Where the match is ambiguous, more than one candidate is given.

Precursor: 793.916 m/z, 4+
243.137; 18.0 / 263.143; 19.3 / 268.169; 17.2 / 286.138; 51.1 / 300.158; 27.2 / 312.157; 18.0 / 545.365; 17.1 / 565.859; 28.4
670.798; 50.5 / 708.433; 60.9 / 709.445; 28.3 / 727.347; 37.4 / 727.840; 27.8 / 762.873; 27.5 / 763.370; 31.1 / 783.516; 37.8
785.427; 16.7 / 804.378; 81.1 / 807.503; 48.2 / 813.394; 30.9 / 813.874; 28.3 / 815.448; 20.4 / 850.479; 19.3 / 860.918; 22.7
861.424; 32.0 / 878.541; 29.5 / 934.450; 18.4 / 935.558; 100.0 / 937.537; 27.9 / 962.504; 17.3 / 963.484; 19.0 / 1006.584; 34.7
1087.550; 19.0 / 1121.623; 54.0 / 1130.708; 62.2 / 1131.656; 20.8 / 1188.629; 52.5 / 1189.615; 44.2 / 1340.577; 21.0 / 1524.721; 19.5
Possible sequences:
1) LADLM(ox)EQHQEELATIEALDAGAVYTLALK 0.90
Modifications: oxidation on M5
Chemical formula: C139H226N34O48S
Cleavages seen: 13 of 28
Annotated peaks:
243.137; 18.0 (internal-EL) / 263.143; 19.3 (internal-VY) / 268.169; 17.2 (unknown) / 286.138; 51.1 (unknown) / 300.158; 27.2 (b3) / 312.157; 18.0 (unknown) / 545.365; 17.1 (y5) / 565.859; 28.4 (unknown)
670.798; 50.5 (b11(2+)) / 708.433; 60.9 (y6) / 709.445; 28.3 (unknown) / 727.347; 37.4 (b12(2+)) / 727.840; 27.8 (unknown) / 762.873; 27.5 (b13(2+)) / 763.370; 31.1 (b13(2+)+i) / 783.516; 37.8 (unknown)
785.427; 16.7 (unknown) / 804.378; 81.1 (b14-18(2+)) / 807.503; 48.2 (y7) / 813.394; 30.9 (b14(2+)) / 813.874; 28.3 (unknown) / 815.448; 20.4 (unknown) / 850.479; 19.3 (unknown) / 860.918; 22.7 (b15-18(2+))
861.424; 32.0 (b15-17(2+)) / 878.541; 29.5 (y8) / 934.450; 18.4 (b16(2+)) / 935.558; 100.0 (y9) / 937.537; 27.9 (unknown) / 962.504; 17.3 (unknown) / 963.484; 19.0 (unknown) / 1006.584; 34.7 (y10)
1087.550; 19.0 (unknown) / 1121.623; 54.0 (y11) / 1130.708; 62.2 (unknown) / 1131.656; 20.8 (unknown) / 1188.629; 52.5 (unknown) / 1189.615; 44.2 (unknown) / 1340.577; 21.0 (b11) / 1524.721; 19.5 (b13)

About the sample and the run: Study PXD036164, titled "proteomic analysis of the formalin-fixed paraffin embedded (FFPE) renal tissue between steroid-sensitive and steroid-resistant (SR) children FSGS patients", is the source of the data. The analysed material came from Homo sapiens. Conditions of this sample: material: kidney biopsy, formalin-fixed paraffin-embedded; clinical group: focal segmental glomerulosclerosis (children). Protein digestion was performed with trypsin. Run on Q Exactive HF, fragmented with HCD.